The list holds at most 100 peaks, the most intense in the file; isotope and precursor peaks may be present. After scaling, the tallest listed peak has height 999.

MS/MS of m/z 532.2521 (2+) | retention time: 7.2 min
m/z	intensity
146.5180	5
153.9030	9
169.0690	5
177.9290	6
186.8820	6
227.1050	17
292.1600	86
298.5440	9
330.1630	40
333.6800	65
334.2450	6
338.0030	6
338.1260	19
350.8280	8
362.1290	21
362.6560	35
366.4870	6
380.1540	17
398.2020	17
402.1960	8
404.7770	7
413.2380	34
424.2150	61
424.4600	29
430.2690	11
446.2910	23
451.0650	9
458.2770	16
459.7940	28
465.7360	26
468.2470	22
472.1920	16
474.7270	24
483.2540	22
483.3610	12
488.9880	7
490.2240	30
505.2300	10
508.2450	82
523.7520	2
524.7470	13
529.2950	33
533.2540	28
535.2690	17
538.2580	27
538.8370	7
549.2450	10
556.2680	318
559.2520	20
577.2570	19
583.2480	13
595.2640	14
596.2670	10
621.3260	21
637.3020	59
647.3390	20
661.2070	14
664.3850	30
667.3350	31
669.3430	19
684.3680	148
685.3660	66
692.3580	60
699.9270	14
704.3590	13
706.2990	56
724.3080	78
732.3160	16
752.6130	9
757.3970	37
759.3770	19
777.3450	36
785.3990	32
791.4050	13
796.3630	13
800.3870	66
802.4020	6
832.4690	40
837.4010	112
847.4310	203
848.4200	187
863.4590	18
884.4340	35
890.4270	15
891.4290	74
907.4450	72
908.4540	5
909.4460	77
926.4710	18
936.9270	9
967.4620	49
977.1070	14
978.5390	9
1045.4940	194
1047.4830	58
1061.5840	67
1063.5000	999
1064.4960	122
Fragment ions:
- 556.2680: y5
- 684.3680: y6 +K
- 847.4310: y7 +Y
- 424.2150: y7 2+
- 508.2450: b4
- 595.2640: b5 +S
- 724.3080: b6 +E
- 362.6560: b6 2+
- 837.4010: b7 +I
- 538.2580: y5-H2O
- 667.3350: y6-NH3
- 333.6800: y6-H2O 2+
- 465.7360: y8-H2O 2+
- 362.1290: b3-H2O
- 490.2240: b4-H2O
- 577.2570: b5-H2O
- 706.2990: b6-H2O
- 890.4270: b8-H2O
- 1063.5000: precursor
- 330.1630: internal SEI
- 596.2670: b5 iso1
- 685.3660: y6 iso1
- 1064.4960: precursor iso1
Call: DTYKSEIAH
P(correct): 0.99
Modified residues: none; Elemental formula: C46H70N12O17; Theoretical neutral mass: 1062.4982 Da; Precursor error: -8.0 ppm; Matched intensity: 55%; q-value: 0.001; Precursor neutral mass: 1062.490 Da; Specificity: one end was not made by the enzyme; Order taken from the database: D1-T2, A8-H9

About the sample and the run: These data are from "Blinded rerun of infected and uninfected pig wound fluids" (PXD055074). In terms of species, the sample is from Sus scrofa domesticus. Recorded for this sample: material: wound fluid from dressing; time: 24 hours post infection (day 1); extract: endogenous peptides (30 kDa filtrate). For digestion, trypsin was used. The measurements were made on timsTOF HT.